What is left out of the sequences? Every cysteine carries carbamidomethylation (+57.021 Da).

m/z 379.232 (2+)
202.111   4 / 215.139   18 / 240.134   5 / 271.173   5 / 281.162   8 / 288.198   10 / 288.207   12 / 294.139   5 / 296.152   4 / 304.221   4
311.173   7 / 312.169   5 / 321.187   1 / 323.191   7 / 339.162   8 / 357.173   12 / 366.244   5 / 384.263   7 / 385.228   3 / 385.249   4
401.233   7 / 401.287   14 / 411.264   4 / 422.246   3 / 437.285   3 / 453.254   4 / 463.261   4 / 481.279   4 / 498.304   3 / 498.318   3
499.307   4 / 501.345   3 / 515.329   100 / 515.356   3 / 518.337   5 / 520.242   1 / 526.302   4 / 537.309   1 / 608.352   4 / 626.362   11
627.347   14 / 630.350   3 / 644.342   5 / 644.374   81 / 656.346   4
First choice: LEGGLRL
Assignment confidence: 98%
Calculated monoisotopic mass: 756.4494 Da
Share of listed intensity explained: 68%
Bonds covered: 5 of 6
Neutral mass: 756.449 Da
Residues the ladder does not order: none
Fragment annotation:
202.111   4 = n/a / 215.139   18 = a2 / 240.134   5 = n/a / 271.173   5 = y2-NH3 / 281.162   8 = n/a / 288.198   10 = n/a / 288.207   12 = y2 / 294.139   5 = n/a / 296.152   4 = n/a / 304.221   4 = n/a
311.173   7 = n/a / 312.169   5 = n/a / 321.187   1 = n/a / 323.191   7 = n/a / 339.162   8 = b4-H2O / 357.173   12 = b4 / 366.244   5 = n/a / 384.263   7 = y3-NH3 / 385.228   3 = n/a / 385.249   4 = n/a
401.233   7 = n/a / 401.287   14 = y3 / 411.264   4 = n/a / 422.246   3 = n/a / 437.285   3 = n/a / 453.254   4 = n/a / 463.261   4 = n/a / 481.279   4 = n/a / 498.304   3 = y5-NH3 / 498.318   3 = n/a
499.307   4 = n/a / 501.345   3 = n/a / 515.329   100 = y5 / 515.356   3 = n/a / 518.337   5 = n/a / 520.242   1 = n/a / 526.302   4 = n/a / 537.309   1 = n/a / 608.352   4 = b6-H2O / 626.362   11 = b6
627.347   14 = y6-NH3 / 630.350   3 = n/a / 644.342   5 = n/a / 644.374   81 = y6 / 656.346   4 = n/a

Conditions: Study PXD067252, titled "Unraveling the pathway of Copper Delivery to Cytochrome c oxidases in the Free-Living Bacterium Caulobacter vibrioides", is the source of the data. The sample analysed here came from Caulobacter vibrioides NA1000. Experimental condition: strain: NA1000; material: whole cells. Proteolytic enzyme: trypsin. Which instrument? timsTOF Pro.